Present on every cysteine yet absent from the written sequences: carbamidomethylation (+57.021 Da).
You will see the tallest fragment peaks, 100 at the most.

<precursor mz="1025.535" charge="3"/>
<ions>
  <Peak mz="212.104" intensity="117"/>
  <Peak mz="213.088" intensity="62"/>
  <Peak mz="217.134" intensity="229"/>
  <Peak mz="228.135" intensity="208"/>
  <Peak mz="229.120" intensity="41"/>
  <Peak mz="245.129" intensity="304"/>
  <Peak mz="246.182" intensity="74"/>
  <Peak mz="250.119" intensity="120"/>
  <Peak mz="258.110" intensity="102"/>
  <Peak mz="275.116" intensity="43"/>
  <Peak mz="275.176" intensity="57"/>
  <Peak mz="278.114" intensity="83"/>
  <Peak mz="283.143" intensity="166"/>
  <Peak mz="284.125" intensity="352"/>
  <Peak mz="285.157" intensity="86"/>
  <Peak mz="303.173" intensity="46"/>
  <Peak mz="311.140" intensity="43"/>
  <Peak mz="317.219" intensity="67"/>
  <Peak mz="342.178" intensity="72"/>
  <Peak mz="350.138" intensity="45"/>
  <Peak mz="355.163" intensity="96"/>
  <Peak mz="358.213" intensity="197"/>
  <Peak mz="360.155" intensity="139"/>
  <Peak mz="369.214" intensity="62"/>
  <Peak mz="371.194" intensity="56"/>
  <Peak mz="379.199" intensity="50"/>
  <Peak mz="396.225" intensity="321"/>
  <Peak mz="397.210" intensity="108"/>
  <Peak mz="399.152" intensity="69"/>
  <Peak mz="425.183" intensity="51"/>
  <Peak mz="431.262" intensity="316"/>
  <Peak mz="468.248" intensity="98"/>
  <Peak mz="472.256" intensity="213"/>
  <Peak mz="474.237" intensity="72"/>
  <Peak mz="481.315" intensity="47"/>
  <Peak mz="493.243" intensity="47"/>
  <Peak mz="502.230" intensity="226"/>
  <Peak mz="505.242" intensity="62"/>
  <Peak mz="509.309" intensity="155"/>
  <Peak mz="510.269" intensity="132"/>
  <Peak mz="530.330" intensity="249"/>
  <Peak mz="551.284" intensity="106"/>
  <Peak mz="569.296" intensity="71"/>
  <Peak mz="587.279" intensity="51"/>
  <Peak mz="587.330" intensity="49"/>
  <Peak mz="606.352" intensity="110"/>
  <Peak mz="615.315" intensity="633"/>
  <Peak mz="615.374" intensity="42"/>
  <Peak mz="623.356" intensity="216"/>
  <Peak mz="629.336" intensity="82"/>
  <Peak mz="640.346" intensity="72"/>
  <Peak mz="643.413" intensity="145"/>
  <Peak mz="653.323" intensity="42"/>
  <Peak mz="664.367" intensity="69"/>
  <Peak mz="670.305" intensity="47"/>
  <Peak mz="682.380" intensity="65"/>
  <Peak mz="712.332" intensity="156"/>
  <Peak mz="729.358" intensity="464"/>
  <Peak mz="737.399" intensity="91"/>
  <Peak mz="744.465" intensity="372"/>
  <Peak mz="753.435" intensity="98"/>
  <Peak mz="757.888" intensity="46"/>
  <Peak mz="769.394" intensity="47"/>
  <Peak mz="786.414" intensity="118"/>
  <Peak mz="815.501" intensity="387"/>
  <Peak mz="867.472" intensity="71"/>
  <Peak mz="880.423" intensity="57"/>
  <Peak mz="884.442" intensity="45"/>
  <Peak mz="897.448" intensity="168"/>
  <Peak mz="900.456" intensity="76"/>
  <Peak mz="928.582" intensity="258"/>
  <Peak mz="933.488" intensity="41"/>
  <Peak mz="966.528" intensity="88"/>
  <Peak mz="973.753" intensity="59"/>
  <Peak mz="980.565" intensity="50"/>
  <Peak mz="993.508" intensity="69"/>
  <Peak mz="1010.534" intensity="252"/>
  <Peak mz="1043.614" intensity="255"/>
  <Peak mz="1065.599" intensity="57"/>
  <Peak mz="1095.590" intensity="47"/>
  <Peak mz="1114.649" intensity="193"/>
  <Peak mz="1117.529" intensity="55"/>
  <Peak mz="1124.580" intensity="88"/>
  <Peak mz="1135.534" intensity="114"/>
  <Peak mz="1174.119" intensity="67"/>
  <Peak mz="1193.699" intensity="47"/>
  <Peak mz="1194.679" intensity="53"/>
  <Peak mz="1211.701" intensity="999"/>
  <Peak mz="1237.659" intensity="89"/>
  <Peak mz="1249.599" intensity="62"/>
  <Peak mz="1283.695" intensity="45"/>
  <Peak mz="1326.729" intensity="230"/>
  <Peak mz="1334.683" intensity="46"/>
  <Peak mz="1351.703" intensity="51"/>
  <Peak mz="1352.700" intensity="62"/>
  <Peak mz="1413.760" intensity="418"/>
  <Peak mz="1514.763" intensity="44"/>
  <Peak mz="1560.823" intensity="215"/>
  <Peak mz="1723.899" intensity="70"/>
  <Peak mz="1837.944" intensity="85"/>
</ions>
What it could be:
#1 AADPFINPAININYFSDPADLATLVNAVK (confidence 99%)
Modifications: none; Calculated mass: 3073.5761 Da; Matched intensity: 83%; Bond coverage: 24 of 28; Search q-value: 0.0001; Protein: Fatty acid photodecarboxylase, chloroplastic (FAP, A8JHB7); Residues: 463-491
Fragment annotation:
y2	246.18
y3	317.22
y4	431.26
y5	530.33
y6	643.41
y7	744.47
y8	815.50
y9	928.58
y10	1043.61
y11	1114.65
y12	1211.70
y12²⁺	606.35
y13	1326.73
y14	1413.76
y15	1560.82
y16	1723.90
y17	1837.94
b3	258.11
b4	355.16
b5	502.23
b6	615.32
b7	729.36
b9	897.45
b10	1010.53
b11	1124.58
b12	1237.66
b13	1351.70
b14	1514.76
y12-H2O	1193.70
y12-NH3	1194.68
b7-NH3	712.33
b9-NH3	880.42
b10-NH3	993.51
b13-NH3	1334.68
a5	474.24
internal NP	212.10
internal DP	213.09
internal PF-CO	217.13
internal IN	228.14
internal DL	229.12
internal PF	245.13
internal NY-CO	250.12
internal NY	278.11
internal NPA	283.14
internal ADP	284.13
internal VNA	285.16
internal YF	311.14
internal NIN	342.18
internal FSD	350.14
internal PFI	358.21
internal DPF	360.16
internal ADLA	371.19
internal INPA	396.23
internal PADL	397.21
internal DPAD	399.15
internal NYF	425.18
internal PADLA	468.25
internal PFIN	472.26
internal NINY	505.24
internal PAINI	509.31
internal PADLAT	569.30
internal PAININ	623.36
internal PFINPA	640.35
b13 13C	1352.70

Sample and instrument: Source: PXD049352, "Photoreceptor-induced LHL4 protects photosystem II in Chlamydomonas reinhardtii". The sample was prepared from Chlamydomonas reinhardtii. Mildly lysed cells crosslinked with DMTMM, thylakoids purified and separated by BN-PAGE; LHL4 bands excised, re-crosslinked, in-gel digested; 180 min LC gradient, Orbitrap Exploris 480, stepped HCD, charge 3-8. Digest: trypsin. Data acquired on Orbitrap Exploris 480.